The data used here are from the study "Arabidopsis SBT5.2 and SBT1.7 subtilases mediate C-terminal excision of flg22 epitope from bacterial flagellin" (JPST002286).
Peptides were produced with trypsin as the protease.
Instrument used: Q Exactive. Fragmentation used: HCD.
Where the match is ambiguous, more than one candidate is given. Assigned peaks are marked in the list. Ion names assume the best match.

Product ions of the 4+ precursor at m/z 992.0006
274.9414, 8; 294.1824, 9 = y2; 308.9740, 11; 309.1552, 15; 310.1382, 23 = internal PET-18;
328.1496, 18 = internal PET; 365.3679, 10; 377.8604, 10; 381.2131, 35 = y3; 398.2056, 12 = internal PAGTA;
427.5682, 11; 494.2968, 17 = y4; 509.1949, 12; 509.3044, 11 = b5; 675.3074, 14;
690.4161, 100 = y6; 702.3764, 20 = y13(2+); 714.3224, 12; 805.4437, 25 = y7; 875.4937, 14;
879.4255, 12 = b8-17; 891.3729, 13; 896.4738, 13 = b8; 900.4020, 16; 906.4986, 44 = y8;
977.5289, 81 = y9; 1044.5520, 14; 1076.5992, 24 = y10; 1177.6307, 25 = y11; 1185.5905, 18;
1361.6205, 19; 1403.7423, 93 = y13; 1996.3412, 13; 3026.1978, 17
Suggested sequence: GPIQLSWNFNYGPAGTAIGFDGLNAPETVATDPVISFK
ID confidence: fairly high, 90%
Molecular formula: C183H270N44O55
Monoisotopic mass: 3963.9683 Da
Bond coverage: 12 of 37
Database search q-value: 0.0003
Precursor neutral mass: 3963.973 Da
Order not shown by the fragments: G1-L5, S6-N8, F9-A25, P26-E27, P33-V34, F37-K38